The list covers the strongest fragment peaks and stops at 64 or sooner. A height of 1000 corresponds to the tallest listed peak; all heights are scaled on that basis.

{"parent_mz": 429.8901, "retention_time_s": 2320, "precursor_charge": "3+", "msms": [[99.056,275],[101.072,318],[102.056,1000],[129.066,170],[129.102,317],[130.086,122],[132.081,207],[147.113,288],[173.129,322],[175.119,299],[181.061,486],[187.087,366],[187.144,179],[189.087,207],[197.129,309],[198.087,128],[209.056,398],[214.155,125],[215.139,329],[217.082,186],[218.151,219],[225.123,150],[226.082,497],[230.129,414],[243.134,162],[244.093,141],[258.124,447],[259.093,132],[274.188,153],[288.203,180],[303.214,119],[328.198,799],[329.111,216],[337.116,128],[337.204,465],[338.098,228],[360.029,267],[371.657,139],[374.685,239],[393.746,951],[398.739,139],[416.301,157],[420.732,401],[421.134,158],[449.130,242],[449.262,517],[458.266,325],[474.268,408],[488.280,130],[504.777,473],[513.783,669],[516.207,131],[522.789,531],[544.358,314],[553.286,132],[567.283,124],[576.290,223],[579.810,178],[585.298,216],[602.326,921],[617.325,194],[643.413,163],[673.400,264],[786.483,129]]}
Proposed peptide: ENEELEQLRK (confidence 99%)
Modified residues: none
Calculated mass: 1286.6466 Da
Mass error: +1.4 ppm
Share of listed intensity explained: 42%
Neutral mass: 1286.648 Da
Peak identities: 147.113 is y1 | 303.214 is y2 | 416.301 is y3 | 544.358 is y4 | 673.400 is y5 | 337.204 is y5++ | 786.483 is y6 | 393.746 is y6++ | 458.266 is y7++ | 522.789 is y8++ | 579.810 is y9++ | 244.093 is b2 | 129.102 is y1-H2O | 130.086 is y1-NH3 | 328.198 is y5-H2O++ | 449.262 is y7-H2O++ | 513.783 is y8-H2O++ | 226.082 is b2-H2O | 102.056 is a1 | 101.072 is Q immonium

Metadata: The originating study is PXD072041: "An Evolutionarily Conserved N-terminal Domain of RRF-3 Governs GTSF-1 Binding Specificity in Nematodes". Species listed for the study: Caenorhabditis briggsae and Pristionchus pacificus. Gravid adult lysate immunoprecipitation; short SDS-PAGE run, in-gel trypsin digestion, StageTip desalting; nano-LC C18 94 min gradient on Q Exactive Plus, top 10 data-dependent acquisition, label-free quantification with MaxQuant. Experimental condition: material: whole animals (gravid adults); genotype: wild type; treatment: IgG control (rabbit IgG); time: adult; extract: immunoprecipitation. The protease used was trypsin. How were the spectra acquired? On Q Exactive Plus, using HCD.